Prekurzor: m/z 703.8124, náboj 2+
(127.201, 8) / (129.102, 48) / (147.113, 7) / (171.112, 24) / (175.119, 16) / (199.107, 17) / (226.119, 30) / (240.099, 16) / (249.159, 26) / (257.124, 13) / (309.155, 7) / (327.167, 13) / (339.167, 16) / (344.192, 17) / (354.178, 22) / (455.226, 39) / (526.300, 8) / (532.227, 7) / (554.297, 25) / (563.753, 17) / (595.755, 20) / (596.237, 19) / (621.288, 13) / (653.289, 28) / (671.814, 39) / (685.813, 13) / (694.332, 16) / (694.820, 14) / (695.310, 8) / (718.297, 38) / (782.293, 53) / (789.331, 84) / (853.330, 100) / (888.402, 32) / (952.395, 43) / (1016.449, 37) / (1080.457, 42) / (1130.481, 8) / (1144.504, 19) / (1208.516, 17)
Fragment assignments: 175.119 is y1+ | 782.293 is y6+ | 853.330 is y7+ | 952.395 is y8+ | 1080.457 is y9+ | 1208.516 is y10+ | 653.289 is y11++ | 199.107 is b2+ | 327.167 is b3+ | 455.226 is b4+ | 554.297 is b5+ | 532.227 is y4-CH4SO+ | 718.297 is y6-CH4SO+ | 789.331 is y7-CH4SO+ | 888.402 is y8-CH4SO+ | 595.755 is y10-H2O++ | 621.288 is y11-CH4SO++ | 309.155 is b3-H2O+ | 171.112 is a2+ | 526.300 is a5+ | 671.814 is precursor-CH4SO++ | 226.119 is int. PQ | 257.124 is int. QQ | 354.178 is int. PQQ
Proposed sequence: TPQQVAGENC(cam)M(ox)R (99%)
PTMs: carbamidomethylation on C10 and oxidation on M11; Elemental formula: C54H91N19O21S2; Calculated mass: 1405.6078 Da; Share of listed intensity explained: 72%; Bonds covered: 7 of 11; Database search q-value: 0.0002; Residues the ladder does not order: G7-M11

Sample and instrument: The enzyme used for digestion was trypsin. The method of fragmentation was HCD.